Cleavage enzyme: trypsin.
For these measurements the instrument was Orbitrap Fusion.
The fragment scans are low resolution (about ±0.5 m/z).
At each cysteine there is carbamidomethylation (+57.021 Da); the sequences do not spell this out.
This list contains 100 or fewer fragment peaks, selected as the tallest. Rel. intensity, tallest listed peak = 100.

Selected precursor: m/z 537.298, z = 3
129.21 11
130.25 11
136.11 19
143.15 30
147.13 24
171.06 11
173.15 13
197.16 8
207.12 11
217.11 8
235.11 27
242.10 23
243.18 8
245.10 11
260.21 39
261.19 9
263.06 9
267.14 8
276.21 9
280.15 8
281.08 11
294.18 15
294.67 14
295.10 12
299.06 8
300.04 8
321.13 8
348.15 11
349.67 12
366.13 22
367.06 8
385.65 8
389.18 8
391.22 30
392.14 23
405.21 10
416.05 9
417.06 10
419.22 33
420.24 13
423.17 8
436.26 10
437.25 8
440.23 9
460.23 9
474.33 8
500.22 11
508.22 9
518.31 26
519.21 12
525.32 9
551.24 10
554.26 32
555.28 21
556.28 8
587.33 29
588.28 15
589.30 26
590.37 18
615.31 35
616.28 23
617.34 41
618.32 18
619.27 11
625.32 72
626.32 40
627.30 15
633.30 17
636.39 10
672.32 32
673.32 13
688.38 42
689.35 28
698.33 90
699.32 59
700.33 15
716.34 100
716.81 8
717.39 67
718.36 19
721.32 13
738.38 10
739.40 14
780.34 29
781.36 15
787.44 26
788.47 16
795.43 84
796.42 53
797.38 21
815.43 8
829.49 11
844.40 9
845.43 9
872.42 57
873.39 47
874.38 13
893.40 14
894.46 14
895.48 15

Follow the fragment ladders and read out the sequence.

The precursor appears at m/z 537.298 with charge 3+; its neutral mass is 1608.872 Da.

y-ion ladder, read starting at the C-terminus, from H2O plus a proton (19.018):
y1 147.13: +128.11 = K/Q
y2 260.21: +113.08 = L/I
y3 391.22: +131.01 = M
y4 554.26: +163.04 = Y
y5 625.32: +71.06 = A
y6 738.38: +113.06 = L/I
y7 795.43: +57.05 = G
y8 894.46: +99.03 = V
Remainder from the last y ion to MH+: 715.42 = a gap, not read here

Starting from a proton (1.007), the b series reads from the N-terminus:
b2 263.06: +262.05 = a gap (could be D + F, or D + M(+15.99), or M + M, or V + Y, in either order)
b3 419.22: +156.16 = R
b5 615.31: +196.09 = a gap (could be P + V, in either order)
b6 716.34: +101.03 = T
b7 815.43: +99.09 = V
b8 872.42: +56.99 = G

The steps fix (262.05 Da)R(196.09 Da)TVGLAYML(K/Q), where a mass stands for residues that they leave open. I and L are not distinguished.

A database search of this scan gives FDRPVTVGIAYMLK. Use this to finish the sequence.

- FD: calculated 262.095, observed 262.05
- PV: calculated 196.121, observed 196.09
Total: 1608.870 Da calculated, 1608.872 Da from the precursor.

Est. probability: 99%
Fragment matches:
136.11: imm(Y)
147.13: y1
235.11: a2
245.10: b2-H2O
260.21: y2
263.06: b2
389.18: y7-H2O^2+
391.22: y3
419.22: b3
420.24: b3 isotope
554.26: y4
587.33: a5 or y11-H2O^2+
615.31: b5
625.32: y5
698.33: b6-H2O
716.34: b6
738.38: y6
795.43: y7
796.42: y7 isotope
815.43: b7
872.42: b8
894.46: y8